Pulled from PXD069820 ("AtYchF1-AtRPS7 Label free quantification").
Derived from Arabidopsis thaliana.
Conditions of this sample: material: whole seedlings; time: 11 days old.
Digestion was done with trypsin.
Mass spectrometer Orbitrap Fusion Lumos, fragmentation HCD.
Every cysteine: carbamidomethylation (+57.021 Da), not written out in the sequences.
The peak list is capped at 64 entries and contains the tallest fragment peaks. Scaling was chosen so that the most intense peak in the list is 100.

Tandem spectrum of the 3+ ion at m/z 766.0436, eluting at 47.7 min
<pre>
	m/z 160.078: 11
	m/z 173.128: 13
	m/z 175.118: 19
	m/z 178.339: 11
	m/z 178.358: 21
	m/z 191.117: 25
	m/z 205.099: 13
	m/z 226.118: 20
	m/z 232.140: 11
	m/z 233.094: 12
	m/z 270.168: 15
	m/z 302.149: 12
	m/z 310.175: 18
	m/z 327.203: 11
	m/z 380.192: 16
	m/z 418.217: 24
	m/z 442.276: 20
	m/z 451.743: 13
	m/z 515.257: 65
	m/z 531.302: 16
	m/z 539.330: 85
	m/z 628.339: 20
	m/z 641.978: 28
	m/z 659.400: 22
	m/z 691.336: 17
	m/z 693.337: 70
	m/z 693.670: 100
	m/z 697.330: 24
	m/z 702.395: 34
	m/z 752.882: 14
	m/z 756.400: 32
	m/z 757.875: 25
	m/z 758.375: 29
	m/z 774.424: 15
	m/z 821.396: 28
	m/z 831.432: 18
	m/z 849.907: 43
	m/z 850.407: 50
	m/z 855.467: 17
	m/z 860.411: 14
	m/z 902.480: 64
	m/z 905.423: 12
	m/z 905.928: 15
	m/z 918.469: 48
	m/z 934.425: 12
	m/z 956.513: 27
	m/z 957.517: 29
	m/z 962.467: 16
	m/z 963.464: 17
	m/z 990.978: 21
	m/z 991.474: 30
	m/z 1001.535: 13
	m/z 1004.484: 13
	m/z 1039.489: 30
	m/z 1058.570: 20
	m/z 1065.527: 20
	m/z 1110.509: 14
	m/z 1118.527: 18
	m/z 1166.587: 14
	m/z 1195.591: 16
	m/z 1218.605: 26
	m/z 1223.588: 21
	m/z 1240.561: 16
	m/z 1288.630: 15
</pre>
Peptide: AFPGPQGPYYCGVGADKIWGR (confidence 90%)
Elemental formula: C106H150N28O28S | Precursor mass error: +8.5 ppm | Intensity explained: 48% | Backbone bonds with an ion: 16 of 20 | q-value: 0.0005 | Order taken from the database: A1-F2, P5-Q6, P8-Y9, G14-A15
Ion assignments: 175.118 = y1+, 191.117 = a2+, 232.140 = y2+, 302.149 = int(FPG), 380.192 = int(PGPQ), 418.217 = y3+, 451.743 = y8++, 531.302 = y4+, 659.400 = y5+, 691.336 = y12++, 693.337 = y19+++, 693.670 = y19+++ 13C, 756.400 = y6-H2O+, 774.424 = y6+, 821.396 = y14++, 849.907 = y15++, 850.407 = y15++ 13C, 902.480 = y8+, 905.423 = y16-NH3++, 905.928 = y16-NH3++ 13C, 962.467 = y17++, 990.978 = y18++, 991.474 = y18++ 13C, 1001.535 = y9+, 1039.489 = y19++, 1058.570 = y10+, 1218.605 = y11+